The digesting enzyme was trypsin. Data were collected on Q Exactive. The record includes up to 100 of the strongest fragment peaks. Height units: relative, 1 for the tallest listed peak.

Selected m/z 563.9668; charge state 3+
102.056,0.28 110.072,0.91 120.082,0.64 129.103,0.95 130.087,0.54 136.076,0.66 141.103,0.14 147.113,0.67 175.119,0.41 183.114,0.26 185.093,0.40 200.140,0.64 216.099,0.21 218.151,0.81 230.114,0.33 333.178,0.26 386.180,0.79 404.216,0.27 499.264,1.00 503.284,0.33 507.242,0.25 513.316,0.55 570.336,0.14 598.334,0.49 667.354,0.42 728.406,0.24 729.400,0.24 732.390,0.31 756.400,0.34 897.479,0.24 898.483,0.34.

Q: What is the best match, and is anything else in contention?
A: RNDLVSATTTQVADAK
How sure: 99%

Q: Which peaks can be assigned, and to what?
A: 129.103 (y1-H2O), 130.087 (y1-NH3), 147.113 (y1), 200.140 (y2-H2O), 218.151 (y2), 230.114 (internal-TQ), 333.178 (y3), 386.180 (b3), 404.216 (y4), 499.264 (b4), 503.284 (y5), 570.336 (a5), 598.334 (b5), 667.354 (b6-H2O), 728.406 (a7), 732.390 (y7), 756.400 (b7)

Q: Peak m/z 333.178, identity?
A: What appears at m/z 333.178 is y3, namely the last 3 residues (DAK), charge 1+.

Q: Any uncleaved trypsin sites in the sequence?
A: 1, C-terminal to R1.